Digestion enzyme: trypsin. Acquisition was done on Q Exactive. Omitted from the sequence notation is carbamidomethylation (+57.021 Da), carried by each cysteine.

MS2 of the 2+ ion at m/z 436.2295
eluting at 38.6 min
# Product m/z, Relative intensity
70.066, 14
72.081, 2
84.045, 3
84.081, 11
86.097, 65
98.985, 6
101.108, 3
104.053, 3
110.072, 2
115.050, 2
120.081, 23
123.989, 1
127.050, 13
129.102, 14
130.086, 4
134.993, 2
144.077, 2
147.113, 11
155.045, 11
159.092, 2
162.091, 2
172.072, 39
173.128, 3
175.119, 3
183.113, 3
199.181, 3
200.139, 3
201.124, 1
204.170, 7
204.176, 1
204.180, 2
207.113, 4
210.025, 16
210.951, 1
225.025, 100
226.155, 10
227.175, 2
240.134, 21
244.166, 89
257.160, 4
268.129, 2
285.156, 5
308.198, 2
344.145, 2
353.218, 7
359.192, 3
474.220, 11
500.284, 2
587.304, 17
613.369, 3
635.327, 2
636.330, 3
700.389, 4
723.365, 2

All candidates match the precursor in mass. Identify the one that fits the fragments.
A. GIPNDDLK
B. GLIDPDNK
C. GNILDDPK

C, that is, GNILDDPK. Compare the matched b and y ions: 1 for A, 1 for B and 8 for C.

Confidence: 99%
Fragment annotation: 70.07 = P immonium | 84.08 = K-NH3 immonium | 86.10 = L/I immonium | 101.11 = K immonium | 129.10 = y1-H2O | 130.09 = y1-NH3 | 144.08 = a2 | 147.11 = y1 | 155.05 = b2-NH3 | 172.07 = b2 | 199.18 = int IL-CO | 226.16 = y2-H2O | 227.18 = int IL | 244.17 = y2 | 257.16 = a3 | 268.13 = b3-NH3 | 285.16 = b3 | 344.15 = int LDD | 359.19 = y3 | 474.22 = y4 | 587.30 = y5 | 700.39 = y6